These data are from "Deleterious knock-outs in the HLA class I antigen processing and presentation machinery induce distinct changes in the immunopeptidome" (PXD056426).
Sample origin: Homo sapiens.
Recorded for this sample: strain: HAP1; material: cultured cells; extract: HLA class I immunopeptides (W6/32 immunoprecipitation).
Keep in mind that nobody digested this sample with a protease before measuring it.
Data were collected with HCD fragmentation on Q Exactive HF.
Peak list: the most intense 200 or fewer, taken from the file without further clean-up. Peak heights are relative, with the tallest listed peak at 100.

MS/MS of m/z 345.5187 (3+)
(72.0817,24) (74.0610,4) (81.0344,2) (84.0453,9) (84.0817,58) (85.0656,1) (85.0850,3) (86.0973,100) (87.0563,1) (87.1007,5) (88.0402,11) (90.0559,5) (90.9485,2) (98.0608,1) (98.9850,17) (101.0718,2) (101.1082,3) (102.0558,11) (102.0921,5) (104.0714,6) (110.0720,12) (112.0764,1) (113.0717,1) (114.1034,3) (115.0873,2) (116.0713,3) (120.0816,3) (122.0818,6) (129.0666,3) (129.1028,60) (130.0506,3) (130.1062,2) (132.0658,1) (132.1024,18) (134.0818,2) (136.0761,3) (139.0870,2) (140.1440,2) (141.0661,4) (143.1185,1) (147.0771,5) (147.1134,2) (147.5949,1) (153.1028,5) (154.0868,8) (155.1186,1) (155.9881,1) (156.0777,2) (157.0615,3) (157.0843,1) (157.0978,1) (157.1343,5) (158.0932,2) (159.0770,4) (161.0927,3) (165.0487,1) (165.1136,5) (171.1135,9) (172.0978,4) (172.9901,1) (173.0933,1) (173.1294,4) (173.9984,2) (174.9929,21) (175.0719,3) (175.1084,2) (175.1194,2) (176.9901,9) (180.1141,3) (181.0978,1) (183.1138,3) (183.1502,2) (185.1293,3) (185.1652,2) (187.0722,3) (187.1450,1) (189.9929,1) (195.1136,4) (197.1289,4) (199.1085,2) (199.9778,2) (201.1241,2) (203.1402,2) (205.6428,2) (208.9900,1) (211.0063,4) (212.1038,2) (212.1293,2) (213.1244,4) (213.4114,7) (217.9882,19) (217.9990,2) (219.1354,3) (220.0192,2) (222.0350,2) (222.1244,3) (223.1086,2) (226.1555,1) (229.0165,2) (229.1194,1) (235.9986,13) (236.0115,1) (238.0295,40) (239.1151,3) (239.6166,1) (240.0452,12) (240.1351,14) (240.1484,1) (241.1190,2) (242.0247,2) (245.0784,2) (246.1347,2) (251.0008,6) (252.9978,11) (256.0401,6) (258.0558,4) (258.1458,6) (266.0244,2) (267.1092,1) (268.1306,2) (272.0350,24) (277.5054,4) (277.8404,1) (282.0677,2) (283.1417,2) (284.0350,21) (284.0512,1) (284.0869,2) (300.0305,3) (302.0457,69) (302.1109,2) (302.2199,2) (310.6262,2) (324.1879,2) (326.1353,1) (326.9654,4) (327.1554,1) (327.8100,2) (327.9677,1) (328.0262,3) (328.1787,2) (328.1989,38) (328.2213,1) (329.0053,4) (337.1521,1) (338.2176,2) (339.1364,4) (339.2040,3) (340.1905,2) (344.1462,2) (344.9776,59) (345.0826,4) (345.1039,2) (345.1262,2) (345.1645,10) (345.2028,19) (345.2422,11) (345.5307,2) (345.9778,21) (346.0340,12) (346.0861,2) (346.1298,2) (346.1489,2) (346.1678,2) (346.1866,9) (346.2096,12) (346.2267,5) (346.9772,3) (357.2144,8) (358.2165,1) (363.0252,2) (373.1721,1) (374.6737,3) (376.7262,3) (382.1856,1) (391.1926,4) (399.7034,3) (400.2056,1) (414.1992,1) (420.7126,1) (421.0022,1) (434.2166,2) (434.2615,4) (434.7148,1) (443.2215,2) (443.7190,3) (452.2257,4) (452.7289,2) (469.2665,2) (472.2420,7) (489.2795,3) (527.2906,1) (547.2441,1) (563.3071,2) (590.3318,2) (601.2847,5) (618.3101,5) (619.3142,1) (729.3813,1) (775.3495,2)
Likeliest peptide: KEVDEKSSL
Assignment confidence: 0.99
Chemical formula: C43H75N11O18
Mass error: +4.9 ppm
Cleavages seen: 7 of 8
Species: Homo sapiens
Measured neutral mass: 1033.534 Da
Residues the ladder does not order: K1-E2
Identified fragments: 132.10: y1, 219.14: y2, 434.26: y4, 563.31: y5, 258.15: b2, 357.21: b3, 472.24: b4, 601.28: b5, 729.38: b6, 452.23: b8^2, 201.12: y2-18, 240.14: b2-18, 241.12: b2-17, 339.20: b3-18, 340.19: b3-17, 399.70: b7-18^2, 443.22: b8-18^2, 101.11: a1, 326.14: EVD-18 internal, 344.15: EVD internal, 373.17: DEK internal, 72.08: imm. V, 84.05: imm. E-18, 84.08: imm. K-17, 86.10: imm. L/I, 88.04: imm. D, 102.06: imm. E, 85.09: imm. K-17 isotope, 87.10: imm. L/I isotope, 358.22: b3 isotope, 400.21: b7-18^2 isotope, 452.73: b8^2 isotope